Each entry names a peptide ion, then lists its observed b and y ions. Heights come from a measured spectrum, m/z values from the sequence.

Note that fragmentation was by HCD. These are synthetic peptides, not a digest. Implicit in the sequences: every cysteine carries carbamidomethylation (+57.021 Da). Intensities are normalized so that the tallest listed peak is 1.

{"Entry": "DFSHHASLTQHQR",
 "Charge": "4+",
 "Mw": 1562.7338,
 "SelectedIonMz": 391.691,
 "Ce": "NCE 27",
 "peak_mz": [175.12,220.62,263.10,303.18,312.63,335.17,359.86,405.54,434.55,435.23,440.24,470.75,483.58,539.28,568.30,607.81,624.25,669.34,782.43,869.46,940.50],
 "y": [0.11,0.16,0.08,0.25,0.02,0.12,0.13,0.32,1.00,0.40,0.46,0.24,0.11,0.78,0.18,0.02,0.02,0.21,0.05,0.12,0.06],
 "ion": ["y1","y3^2","b2","y2","b5^2","y5^2","y9^3","y10^3","y11^3","y7^2","y3","y8^2","y12^3","y9^2","y4","y10^2","b5","y5","y6","y7","y8"]}

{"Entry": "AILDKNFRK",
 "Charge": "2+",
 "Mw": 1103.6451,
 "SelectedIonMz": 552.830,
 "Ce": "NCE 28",
 "peak_mz": [147.11,185.13,298.21,303.21,346.71,404.23,413.24,450.28,460.77,479.78,517.31,564.33,655.38,692.42,807.45,920.53],
 "y": [0.05,0.47,0.07,0.02,0.13,0.17,0.08,0.06,1.00,0.12,0.23,0.31,0.02,0.35,0.57,0.74],
 "ion": ["y1","b2","b3","y2","y5^2","y6^2","b4","y3","y7^2","b8^2","y8^2","y4","b6","y5","y6","y7"]}

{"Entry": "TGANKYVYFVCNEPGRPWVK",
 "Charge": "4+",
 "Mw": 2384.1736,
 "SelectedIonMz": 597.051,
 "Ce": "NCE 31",
 "peak_mz": [147.11,159.08,230.11,246.18,318.16,344.16,420.25,472.25,496.92,529.31,541.79,584.30,621.81,635.31,671.34,719.36,734.38,742.44,744.87,762.05,826.41,839.49,875.94,897.45,957.47,968.53,1044.51,1082.57,1242.60,1341.67],
 "y": [0.33,0.21,0.08,0.10,0.07,0.05,0.13,0.15,0.03,0.15,0.11,0.07,1.00,0.46,0.75,0.05,0.59,0.05,0.62,0.07,0.30,0.80,0.07,0.33,0.07,0.13,0.16,0.16,0.10,0.05],
 "ion": ["y1","b2","b3","y2","b6^2","b4","y7^2","b5","y12^3","y4","y9^2","y14^3","y10^2","b6","y11^2","y17^3","b7","y6","y12^2","y19^3","y13^2","y7","y14^2","b8","y15^2","y8","b9","y9","y10","y11"]}

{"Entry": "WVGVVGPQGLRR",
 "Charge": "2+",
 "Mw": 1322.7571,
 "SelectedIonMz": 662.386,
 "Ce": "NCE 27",
 "peak_mz": [175.12,286.15,343.18,392.23,441.77,442.24,491.30,519.81,541.31,569.35,726.44,783.46,882.53,1038.62,1149.65],
 "y": [1.00,0.60,0.44,0.30,0.19,0.55,0.12,0.82,0.24,0.52,0.22,0.46,0.52,0.48,0.55],
 "ion": ["y1","b2","b3","y7^2","y8^2","b4","y9^2","y10^2","b5","y11^2","y6","y7","y8","y10","b11"]}

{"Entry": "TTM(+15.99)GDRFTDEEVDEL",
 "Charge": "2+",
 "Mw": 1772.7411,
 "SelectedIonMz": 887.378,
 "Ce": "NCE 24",
 "peak_mz": [132.10,203.10,261.14,350.14,376.17,475.24,521.22,522.19,585.74,604.28,650.26,678.29,699.80,733.33,757.31,786.33,821.83,825.36,848.35,926.40,1041.43,1170.47,1299.52,1367.60,1398.58,1424.62,1513.61,1571.65,1642.65],
 "y": [0.04,0.07,0.15,0.02,0.26,0.11,0.04,0.03,0.16,0.06,0.90,0.08,0.27,0.02,1.00,0.02,0.48,0.09,0.01,0.15,0.20,0.28,0.59,0.01,0.76,0.06,0.34,0.03,0.03],
 "ion": ["y1","b2","y2","b3","y3","y4","b9^2","b5","b10^2","y5","b11^2","b6","b12^2","y6","b13^2","y13^2","b14^2","b7","y7","b8","b9","b10","b11","y11","b12","y12","b13","y13","b14"]}

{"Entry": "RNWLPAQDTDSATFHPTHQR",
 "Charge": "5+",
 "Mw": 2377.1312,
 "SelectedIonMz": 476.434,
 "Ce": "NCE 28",
 "peak_mz": [175.12,229.12,271.15,285.66,303.18,319.67,334.19,341.84,365.52,388.20,440.24,457.23,461.74,512.26,541.28,541.77,547.78,570.31,591.29,603.62,638.34,648.81,699.33,738.40,756.84,775.40,820.87,856.39,922.46,1023.51,1181.58],
 "y": [0.09,0.09,0.12,0.05,0.04,0.12,0.06,0.04,0.01,0.19,0.06,0.76,0.07,0.29,0.14,0.07,0.19,0.84,0.51,0.29,1.00,0.23,0.16,0.11,0.19,0.18,0.12,0.15,0.06,0.05,0.01],
 "ion": ["y1","b3^2","b2","b4^2","y2","y5^2","b5^2","y8^3","y9^3","y6^2","y3","b3","y7^2","y8^2","y4","b9^2","y9^2","b4","y10^2","y16^3","y5","y11^2","y12^2","b6","y13^2","y6","y14^2","y15^2","y7","y8","y10"]}

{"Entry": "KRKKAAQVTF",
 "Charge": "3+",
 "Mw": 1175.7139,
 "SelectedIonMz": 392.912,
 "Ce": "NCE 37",
 "peak_mz": [166.09,267.13,285.20,342.24,406.27,413.30,455.80,506.32,541.39,612.43,683.47,811.53],
 "y": [1.00,0.18,0.06,0.13,0.36,0.04,0.19,0.04,0.06,0.06,0.15,0.12],
 "ion": ["y1","y2","b2","b6^2","b7^2","b3","b8^2","b9^2","b4","b5","b6","b7"]}